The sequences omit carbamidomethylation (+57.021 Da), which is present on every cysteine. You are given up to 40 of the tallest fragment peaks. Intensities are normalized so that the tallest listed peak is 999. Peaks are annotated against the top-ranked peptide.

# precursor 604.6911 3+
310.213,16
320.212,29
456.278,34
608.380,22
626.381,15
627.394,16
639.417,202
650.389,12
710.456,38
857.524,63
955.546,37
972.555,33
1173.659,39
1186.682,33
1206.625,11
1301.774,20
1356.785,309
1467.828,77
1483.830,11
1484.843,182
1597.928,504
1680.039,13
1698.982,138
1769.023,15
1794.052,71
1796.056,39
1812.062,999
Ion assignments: y6 (639.417); y6++ (320.212); y7 (710.456); y8 (857.524); y9 (972.555); y10 (1186.682); y11++ (650.389); y12 (1356.785); y13 (1484.843); y14 (1597.928); y15 (1698.982); b4 (456.278); b6 (626.381); b8 (955.546); b10 (1173.659); y13-NH3 (1467.828); b3-H2O (310.213); b6-H2O (608.380); p (1812.062)
Proposed peptide: LTIQGLK(hib)DFAPGKPLK, probability 90%
Chemical formula: C85H142N20O23; Theoretical neutral mass: 1811.0557 Da; Precursor mass error: -2.3 ppm; Backbone bonds with an ion: 10 of 15; Source protein: Aconitate hydratase, mitochondrial (Aco2, Q99KI0); Location: 724-739; Precursor neutral mass: 1811.051 Da; Order taken from the database: P11-K16

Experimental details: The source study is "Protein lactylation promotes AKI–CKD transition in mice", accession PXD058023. Species of origin: Mus musculus. The sample: material: kidney. Enzymatic digestion was performed using trypsin. The data come from timsTOF Pro. Note that fragments of known charge are reported as if singly charged.